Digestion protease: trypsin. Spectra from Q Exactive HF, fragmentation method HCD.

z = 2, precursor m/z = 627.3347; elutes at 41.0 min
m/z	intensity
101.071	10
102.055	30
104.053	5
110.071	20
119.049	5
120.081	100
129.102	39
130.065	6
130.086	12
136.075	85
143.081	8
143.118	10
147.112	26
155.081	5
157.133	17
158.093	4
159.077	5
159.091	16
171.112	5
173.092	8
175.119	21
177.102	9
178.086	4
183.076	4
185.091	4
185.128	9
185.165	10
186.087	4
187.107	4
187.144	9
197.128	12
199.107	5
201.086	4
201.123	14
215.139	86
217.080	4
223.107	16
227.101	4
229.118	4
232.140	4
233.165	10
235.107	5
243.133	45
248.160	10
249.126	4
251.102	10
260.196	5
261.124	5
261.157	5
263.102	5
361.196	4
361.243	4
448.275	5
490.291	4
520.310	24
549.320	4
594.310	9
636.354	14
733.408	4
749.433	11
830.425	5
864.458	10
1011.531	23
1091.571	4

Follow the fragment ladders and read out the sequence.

The precursor ion (m/z 627.3347, charge 2+) has a neutral mass of 1252.655 Da.

y ladder (C-terminus first), start = water + proton (19.018):
y1 147.112: +128.094 = K
y2 248.160: +101.048 = T
y3 361.243: +113.083 = L/I
y4 448.275: +87.032 = S
y5 549.320: +101.045 = T
y6 636.354: +87.034 = S
y7 749.433: +113.079 = L/I
y8 864.458: +115.025 = D
y9 1011.531: +147.073 = F
Beyond the last y ion, up to the whole peptide (MH+): 242.13 = tentatively E + L/I, or K + N, order unknown

These singly charged ions give only part of the sequence: [gap 242.13]FDLSTSLTK. Read L as L or I.

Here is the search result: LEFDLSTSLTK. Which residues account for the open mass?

LE accounts for the 242.13 gap (calc. 242.127).
Peptide mass: 1252.655 Da (calculated).

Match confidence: 0.99
Fragment matches:
| m/z | ion |
|---|---|
| 147.11 | y1 |
| 248.16 | y2 |
| 361.24 | y3 |
| 448.28 | y4 |
| 549.32 | y5 |
| 636.35 | y6 |
| 749.43 | y7 |
| 864.46 | y8 |
| 1011.53 | y9 |
| 243.13 | b2 |
| 129.10 | y1-H2O |
| 130.09 | y1-NH3 |
| 215.14 | a2 |
| 102.06 | imm. E |
| 120.08 | imm. F |